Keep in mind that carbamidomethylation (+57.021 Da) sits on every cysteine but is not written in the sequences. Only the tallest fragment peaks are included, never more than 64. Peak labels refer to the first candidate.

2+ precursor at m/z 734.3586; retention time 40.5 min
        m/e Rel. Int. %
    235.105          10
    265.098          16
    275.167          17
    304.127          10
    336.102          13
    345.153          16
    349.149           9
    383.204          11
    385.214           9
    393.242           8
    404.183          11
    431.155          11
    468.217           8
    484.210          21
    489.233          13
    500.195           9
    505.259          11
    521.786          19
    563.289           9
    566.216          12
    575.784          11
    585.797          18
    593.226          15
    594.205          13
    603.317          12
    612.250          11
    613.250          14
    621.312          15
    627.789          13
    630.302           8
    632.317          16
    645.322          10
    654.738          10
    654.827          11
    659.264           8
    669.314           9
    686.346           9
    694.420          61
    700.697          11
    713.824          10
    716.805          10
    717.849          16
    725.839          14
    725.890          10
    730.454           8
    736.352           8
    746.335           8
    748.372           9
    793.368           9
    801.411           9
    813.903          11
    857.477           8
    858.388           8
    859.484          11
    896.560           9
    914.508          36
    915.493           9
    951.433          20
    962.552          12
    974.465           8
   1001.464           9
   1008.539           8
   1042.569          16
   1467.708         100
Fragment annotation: 385.214 (y3 +THK), 694.420 (y6 +PVL), 857.477 (y7 +Y), 914.508 (y8 +G), 1042.569 (y9 +Q), 521.786 (y9++), 603.317 (y10++ +Y), 593.226 (b5-H2O), 235.105 (a2), 349.149 (YQG internal)
Matches:
* DFYQGYPVLTHK: 99%
Modifications: none; Elemental formula: C70H98N16O19; Explained intensity: 22%; Cleavages seen: 6 of 11; Precursor neutral mass: 1466.703 Da; Stretches of unproven order: D1-F2, P7-L9, T10-K12

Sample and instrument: Enzyme: trypsin.